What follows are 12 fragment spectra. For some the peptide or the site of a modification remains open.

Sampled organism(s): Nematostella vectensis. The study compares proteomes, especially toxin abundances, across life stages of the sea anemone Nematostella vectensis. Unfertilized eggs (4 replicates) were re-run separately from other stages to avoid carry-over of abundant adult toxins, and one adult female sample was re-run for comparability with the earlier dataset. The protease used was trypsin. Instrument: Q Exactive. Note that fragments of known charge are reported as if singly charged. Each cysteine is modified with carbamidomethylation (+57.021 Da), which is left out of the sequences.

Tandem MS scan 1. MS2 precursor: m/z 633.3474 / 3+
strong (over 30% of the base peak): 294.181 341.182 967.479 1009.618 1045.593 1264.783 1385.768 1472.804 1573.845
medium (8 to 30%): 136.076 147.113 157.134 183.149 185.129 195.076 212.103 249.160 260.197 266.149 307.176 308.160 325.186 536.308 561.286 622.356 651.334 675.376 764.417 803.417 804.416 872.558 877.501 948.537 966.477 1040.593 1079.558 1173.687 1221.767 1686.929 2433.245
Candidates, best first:
1. NPITSPDKPALLDIEFK (prob. 0.99)
Peak annotations: 147.113 is y1; 157.134 is int AL-CO; 185.129 is int AL; 195.076 is b2-NH3; 212.103 is b2; 294.181 is y2; 307.176 is b3-H2O; 308.160 is b3-NH3; 325.186 is b3; 341.182 is int PDK; 536.308 is y4; 622.356 is int PDKPAL; 651.334 is y5; 764.417 is y6; 877.501 is y7; 948.537 is y8; 1045.593 is y9; 1173.687 is y10; 1385.768 is y12; 1472.804 is y13; 1573.845 is y14; 1686.929 is y15

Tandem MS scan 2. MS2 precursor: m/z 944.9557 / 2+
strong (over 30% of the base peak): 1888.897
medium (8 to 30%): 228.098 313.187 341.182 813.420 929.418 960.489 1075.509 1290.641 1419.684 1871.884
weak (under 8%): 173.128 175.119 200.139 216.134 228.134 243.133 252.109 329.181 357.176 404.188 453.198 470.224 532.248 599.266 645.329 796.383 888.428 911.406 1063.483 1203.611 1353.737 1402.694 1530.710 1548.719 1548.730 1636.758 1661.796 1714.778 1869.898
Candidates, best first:
1. (ac)-ANLEESKDFPALQNDR (prob. 0.99)
Peak annotations: 175.119 is y1; 200.139 is int NL-CO; 216.134 is int SK; 228.098 is b2; 228.134 is int NL; 243.133 is int LE; 313.187 is a3; 341.182 is b3; 357.176 is int NLE; 404.188 is y3; 453.198 is b4-NH3; 470.224 is b4; 532.248 is y4; 599.266 is b5; 645.329 is y5; 796.383 is b7-H2O; 813.420 is y7; 888.428 is y15^2; 911.406 is b8-H2O; 929.418 is b8; 960.489 is y8; 1075.509 is y9; 1203.611 is y10; 1290.641 is y11; 1419.684 is y12; 1530.710 is y13-H2O; 1548.730 is y13; 1661.796 is y14; 1714.778 is b15; 1888.897 is p

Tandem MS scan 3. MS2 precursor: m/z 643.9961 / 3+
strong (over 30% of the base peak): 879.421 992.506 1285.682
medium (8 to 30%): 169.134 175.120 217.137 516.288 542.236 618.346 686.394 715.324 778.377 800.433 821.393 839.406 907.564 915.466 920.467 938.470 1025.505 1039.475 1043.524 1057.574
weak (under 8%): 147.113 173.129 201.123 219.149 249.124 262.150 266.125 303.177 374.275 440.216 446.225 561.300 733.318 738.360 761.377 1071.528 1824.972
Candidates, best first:
1. FEGHAPVTVITCEDKVK (prob. 0.99)
Peak annotations: 147.113 is y1; 173.129 is int VT-CO; 201.123 is int VT; 249.124 is a2; 266.125 is int GHA; 374.275 is y3; 440.216 is y7^2; 542.236 is b5; 618.346 is y5; 738.360 is b7; 778.377 is y6; 821.393 is b8-H2O; 839.406 is b8; 879.421 is y7; 920.467 is b9-H2O; 938.470 is b9; 992.506 is y8

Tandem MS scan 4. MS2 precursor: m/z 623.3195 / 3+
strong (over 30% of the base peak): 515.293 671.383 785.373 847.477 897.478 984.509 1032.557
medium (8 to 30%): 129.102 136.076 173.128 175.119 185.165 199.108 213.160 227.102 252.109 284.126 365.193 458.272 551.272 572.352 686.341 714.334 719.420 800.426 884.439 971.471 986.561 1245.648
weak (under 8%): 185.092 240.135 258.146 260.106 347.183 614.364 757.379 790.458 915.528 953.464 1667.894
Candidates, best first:
1. HNLWYAVSPEGVGPSVR (prob. 0.99)
Peak annotations: 136.076 is Y immonium; 175.119 is y1; 185.092 is int SP; 199.108 is int PE-CO; 227.102 is int PE; 240.135 is int AVS-H2O; 252.109 is b2; 258.146 is int AVS; 284.126 is int PEG; 347.183 is b3-H2O; 365.193 is b3; 458.272 is y4; 515.293 is y5; 551.272 is b4; 614.364 is y6; 671.383 is y7; 686.341 is a5; 714.334 is b5; 757.379 is a6; 785.373 is b6; 800.426 is y8; 884.439 is b7; 897.478 is y9; 953.464 is b8-H2O; 971.471 is b8; 984.509 is y10

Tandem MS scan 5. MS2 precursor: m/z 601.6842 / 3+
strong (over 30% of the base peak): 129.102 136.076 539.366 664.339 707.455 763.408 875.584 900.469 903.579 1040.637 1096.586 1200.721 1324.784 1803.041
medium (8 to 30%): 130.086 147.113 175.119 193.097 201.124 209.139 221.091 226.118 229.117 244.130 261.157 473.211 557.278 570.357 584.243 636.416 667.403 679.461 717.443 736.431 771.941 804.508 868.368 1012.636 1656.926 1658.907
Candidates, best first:
1. RLGVLPAPVHVGQFANK (prob. 0.99)
Peak annotations: 129.102 is y1-H2O; 130.086 is y1-NH3; 147.113 is y1; 244.130 is y2-NH3; 261.157 is y2; 539.366 is b5; 570.357 is b11^2; 636.416 is b6; 664.339 is y6; 679.461 is a7; 707.455 is b7; 736.431 is b14^2; 763.408 is y7; 771.941 is b15^2; 804.508 is b8; 875.584 is a9; 900.469 is y8; 903.579 is b9; 1012.636 is a10; 1040.637 is b10; 1096.586 is y10; 1324.784 is b13; 1656.926 is b16; 1803.041 is p

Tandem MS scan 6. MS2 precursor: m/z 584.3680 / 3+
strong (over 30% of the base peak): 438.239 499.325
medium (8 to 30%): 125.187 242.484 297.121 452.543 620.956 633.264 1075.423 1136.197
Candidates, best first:
1. ITMLPVVPPIVLFLAK (prob. 0.60)
Peak annotations: 499.325 is y9^2

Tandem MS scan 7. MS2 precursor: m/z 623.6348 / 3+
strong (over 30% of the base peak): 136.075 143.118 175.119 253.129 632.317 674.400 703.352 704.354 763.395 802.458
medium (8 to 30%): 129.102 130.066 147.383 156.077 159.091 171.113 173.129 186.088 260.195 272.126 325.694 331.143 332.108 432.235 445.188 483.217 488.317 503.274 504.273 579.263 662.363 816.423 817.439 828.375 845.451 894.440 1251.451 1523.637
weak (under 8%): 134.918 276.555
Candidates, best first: no reliable match

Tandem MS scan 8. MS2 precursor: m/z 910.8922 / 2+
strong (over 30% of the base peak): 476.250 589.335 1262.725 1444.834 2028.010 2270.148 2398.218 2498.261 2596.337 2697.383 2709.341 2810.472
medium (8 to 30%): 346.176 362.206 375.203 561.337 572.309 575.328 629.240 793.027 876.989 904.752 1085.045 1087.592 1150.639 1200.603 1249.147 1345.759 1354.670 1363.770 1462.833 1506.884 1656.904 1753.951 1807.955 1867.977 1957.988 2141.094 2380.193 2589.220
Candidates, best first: no reliable match

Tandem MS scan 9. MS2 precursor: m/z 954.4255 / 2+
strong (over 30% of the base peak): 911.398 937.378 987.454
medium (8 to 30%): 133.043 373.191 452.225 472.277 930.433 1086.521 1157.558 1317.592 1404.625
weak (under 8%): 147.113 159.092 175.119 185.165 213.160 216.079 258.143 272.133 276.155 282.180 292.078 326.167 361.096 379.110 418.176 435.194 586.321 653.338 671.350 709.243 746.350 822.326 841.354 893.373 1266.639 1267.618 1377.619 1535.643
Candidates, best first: none found

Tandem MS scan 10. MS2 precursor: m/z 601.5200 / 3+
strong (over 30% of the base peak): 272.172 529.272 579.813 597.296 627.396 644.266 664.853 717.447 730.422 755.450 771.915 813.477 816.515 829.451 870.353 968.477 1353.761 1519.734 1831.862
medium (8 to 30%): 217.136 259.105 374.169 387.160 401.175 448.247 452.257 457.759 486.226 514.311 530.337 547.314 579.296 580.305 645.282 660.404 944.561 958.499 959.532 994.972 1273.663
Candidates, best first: unknown

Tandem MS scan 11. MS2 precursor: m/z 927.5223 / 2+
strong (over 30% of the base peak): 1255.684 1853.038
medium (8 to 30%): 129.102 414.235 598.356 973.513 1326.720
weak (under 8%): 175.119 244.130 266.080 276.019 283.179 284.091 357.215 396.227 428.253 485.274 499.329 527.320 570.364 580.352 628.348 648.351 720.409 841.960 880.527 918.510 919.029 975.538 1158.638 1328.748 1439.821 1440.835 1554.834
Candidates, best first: unknown

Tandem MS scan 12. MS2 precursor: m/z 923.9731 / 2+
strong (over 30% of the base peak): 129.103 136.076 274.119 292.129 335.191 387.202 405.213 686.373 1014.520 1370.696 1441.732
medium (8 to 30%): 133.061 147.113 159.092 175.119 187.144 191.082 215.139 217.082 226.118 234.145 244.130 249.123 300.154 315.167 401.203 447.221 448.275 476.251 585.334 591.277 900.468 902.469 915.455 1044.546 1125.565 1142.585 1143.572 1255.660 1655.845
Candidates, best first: none found